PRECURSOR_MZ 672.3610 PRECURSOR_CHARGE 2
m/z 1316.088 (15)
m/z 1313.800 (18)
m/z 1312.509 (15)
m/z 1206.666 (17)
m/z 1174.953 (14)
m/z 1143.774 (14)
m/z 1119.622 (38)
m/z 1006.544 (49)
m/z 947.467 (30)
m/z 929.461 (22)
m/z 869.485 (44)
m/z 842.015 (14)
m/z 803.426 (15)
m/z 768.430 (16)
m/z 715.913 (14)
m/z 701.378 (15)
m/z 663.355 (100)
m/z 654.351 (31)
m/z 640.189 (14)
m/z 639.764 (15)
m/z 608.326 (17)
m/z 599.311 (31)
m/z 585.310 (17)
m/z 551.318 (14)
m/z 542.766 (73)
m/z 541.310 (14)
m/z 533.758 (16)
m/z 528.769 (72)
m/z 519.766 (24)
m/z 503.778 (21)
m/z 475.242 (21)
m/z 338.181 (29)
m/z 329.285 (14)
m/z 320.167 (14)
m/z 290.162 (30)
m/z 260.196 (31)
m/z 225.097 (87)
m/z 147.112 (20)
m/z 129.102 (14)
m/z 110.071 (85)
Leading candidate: HSLHTNLSGHLK
Assignment confidence: almost certain, 99%
Competing matches: nothing close
Modified residues: none
Chemical formula: C58H94N20O17
Bonds covered: 9 of 11
Precursor neutral mass: 1342.707 Da
Order not fixed by the main ion series: N6-L7, S8-G9
What each peak is: y1 at 147.112; y2 at 260.196; y5 at 541.310; y7 at 768.430; y8 at 869.485; y9 at 1006.544; y9 2+ at 503.778; y10 at 1119.622; y11 at 1206.666; b2 at 225.097; b3 at 338.181; b4 at 475.242; b7 at 803.426; b9 at 947.467; b10 2+ at 542.766; b11 2+ at 599.311; y1-H2O at 129.102; y10-H2O 2+ at 551.318; b3-H2O at 320.167; b9-H2O at 929.461; b10-H2O 2+ at 533.758; prec-H2O 2+ at 663.355; imm. H at 110.071

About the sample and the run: Recorded for this sample: run type: standard. Spectra were acquired by HCD fragmentation. The sample consists of synthetic peptides.